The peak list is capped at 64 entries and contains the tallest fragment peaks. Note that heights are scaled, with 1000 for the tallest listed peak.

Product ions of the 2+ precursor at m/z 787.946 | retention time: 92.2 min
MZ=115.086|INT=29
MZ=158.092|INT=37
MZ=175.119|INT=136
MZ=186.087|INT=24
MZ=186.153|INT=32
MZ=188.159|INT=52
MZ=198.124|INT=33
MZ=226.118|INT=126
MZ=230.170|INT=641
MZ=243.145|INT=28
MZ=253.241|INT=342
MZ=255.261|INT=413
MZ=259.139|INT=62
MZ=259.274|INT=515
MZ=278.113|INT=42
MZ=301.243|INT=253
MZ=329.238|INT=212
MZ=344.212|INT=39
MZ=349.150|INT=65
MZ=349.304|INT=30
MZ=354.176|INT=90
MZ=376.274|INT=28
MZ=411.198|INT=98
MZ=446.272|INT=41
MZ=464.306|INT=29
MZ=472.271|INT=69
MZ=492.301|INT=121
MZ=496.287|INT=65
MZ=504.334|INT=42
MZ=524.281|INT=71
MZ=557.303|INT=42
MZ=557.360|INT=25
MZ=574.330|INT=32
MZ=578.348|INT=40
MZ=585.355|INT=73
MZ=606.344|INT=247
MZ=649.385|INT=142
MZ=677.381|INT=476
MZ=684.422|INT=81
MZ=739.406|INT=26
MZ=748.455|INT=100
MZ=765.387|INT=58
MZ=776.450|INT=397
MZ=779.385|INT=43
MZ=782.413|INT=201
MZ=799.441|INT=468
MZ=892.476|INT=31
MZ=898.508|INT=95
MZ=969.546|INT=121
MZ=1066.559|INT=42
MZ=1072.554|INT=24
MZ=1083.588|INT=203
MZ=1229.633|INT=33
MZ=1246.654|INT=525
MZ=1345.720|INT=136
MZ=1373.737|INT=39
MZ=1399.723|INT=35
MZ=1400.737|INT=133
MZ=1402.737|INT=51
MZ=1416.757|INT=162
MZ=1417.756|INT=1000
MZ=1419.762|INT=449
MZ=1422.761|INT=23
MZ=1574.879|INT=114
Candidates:
#1 (tmt)-VYNAVPQQGITR (confidence 99%)
PTMs: a TMT 6/10/11-plex tag on the N-terminus
Chemical formula: C67[13C]4H116N19[15N]O20
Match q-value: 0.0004
Protein match: phenylalanine--tRNA ligase (MGAL_10B027960, A0A8B6EBF2)
Residues: 77-88
Taxon: Mytilus galloprovincialis
Precursor neutral mass: 1573.877 Da
Order not shown by the fragments: P6-Q7, G9-T11
Peak assignments: 158.092 is y1-17, 175.119 is y1, 186.087 is internal NA, 198.124 is internal PQ-28, 226.118 is internal PQ, 230.170 is cleaved tag, 259.139 is y2-17, 278.113 is internal YN, 301.243 is a1, 329.238 is b1, 349.150 is internal YNA, 354.176 is internal PQQ, 411.198 is internal PQQG, 446.272 is y4, 464.306 is a2, 492.301 is b2, 524.281 is internal PQQGI, 557.303 is y5-17, 574.330 is y5, 578.348 is a3, 606.344 is b3, 649.385 is a4, 677.381 is b4, 748.455 is a5, 776.450 is b5, 782.413 is y7-17, 799.441 is y7, 898.508 is y8, 969.546 is y9, 1066.559 is y10-17, 1083.588 is y10, 1229.633 is y11-17, 1246.654 is y11, 1574.879 is precursor

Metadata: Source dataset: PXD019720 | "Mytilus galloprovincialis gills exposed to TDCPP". The sample was prepared from Mytilus galloprovincialis. Conditions of this sample: run type: fraction series; material: gills; mixed conditions: control, solvent control (acetone) and TDCPP 10 µg/L at 7 and 28 days; extract: high pH reversed-phase peptide fraction; fraction: fraction 5. The protein sample was treated with trypsin for digestion. The mass spectrometer was LTQ Orbitrap Elite.